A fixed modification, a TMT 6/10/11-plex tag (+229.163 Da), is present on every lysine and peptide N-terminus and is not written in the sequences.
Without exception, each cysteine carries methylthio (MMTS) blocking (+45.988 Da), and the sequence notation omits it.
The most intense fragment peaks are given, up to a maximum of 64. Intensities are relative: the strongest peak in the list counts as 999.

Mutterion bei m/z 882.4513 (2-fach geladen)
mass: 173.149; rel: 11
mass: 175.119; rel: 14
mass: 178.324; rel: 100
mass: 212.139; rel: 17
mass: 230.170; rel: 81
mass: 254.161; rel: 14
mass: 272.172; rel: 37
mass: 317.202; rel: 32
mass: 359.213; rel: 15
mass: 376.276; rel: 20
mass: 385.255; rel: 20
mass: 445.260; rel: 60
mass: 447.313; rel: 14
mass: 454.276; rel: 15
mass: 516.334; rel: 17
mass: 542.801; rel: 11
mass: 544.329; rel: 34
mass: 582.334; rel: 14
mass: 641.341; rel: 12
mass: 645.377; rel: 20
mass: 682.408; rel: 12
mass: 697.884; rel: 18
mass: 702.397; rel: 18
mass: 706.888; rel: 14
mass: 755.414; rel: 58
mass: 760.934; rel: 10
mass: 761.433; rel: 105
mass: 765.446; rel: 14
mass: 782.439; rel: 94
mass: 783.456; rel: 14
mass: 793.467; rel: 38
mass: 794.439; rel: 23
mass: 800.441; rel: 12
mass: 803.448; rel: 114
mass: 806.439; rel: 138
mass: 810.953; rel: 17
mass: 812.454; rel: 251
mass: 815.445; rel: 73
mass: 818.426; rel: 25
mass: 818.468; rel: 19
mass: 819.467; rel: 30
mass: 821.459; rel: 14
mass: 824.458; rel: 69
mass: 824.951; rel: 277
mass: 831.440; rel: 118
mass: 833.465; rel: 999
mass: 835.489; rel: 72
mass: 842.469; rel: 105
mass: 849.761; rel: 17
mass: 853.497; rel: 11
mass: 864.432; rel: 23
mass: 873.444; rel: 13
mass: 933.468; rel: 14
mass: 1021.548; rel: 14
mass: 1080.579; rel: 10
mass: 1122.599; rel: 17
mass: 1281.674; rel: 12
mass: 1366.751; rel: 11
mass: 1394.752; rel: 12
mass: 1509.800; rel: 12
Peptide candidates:
- SQVTGEPRQS(+79.97)LPR: firm, 99%
Modified residues: phosphorylation on S10 | Chemical formula: C68[13C]4H124N22[15N]O26P | Calculated monoisotopic mass: 1762.8930 Da | Share of listed intensity explained: 52% | Protein match: Junctional sarcoplasmic reticulum protein 1 (Jsrp1, Q3MI48) | Species: Mus musculus | Stretches of unproven order: P7-R8, Q9-S10
Peaks accounted for:
  833.465 prec-H3PO4^2+
  831.440 b6
  803.448 a6
  230.170 cleaved tag
  835.489 y7-H3PO4
  445.260 b2
  272.172 y2
  544.329 b3
  317.202 b1
  645.377 b4
  385.255 y3
  697.884 b11-H3PO4^2+
  702.397 b5
  1122.599 y10-H3PO4
  516.334 a3
  454.276 y4-H3PO4
  582.334 y5-H3PO4
  1021.548 y9-H3PO4
  933.468 y7
  175.119 y1
  254.161 y2-H2O
  873.444 prec-H2O^2+
  1394.752 b11-H3PO4
  641.341 b10-H3PO4^2+
  1281.674 b10-H3PO4
  542.801 b8^2+

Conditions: The sample was sourced from Mus musculus. Experimental condition: strain: C57BL/6J; material: quadriceps muscle; extract: TiO2 phosphopeptide enrichment (acetyl-lysine flow-through); sex: male; mixed groups: young, aged, aged + Corylin, pooled reference. Digestion enzyme: trypsin. MS/MS acquired on Orbitrap Fusion Lumos.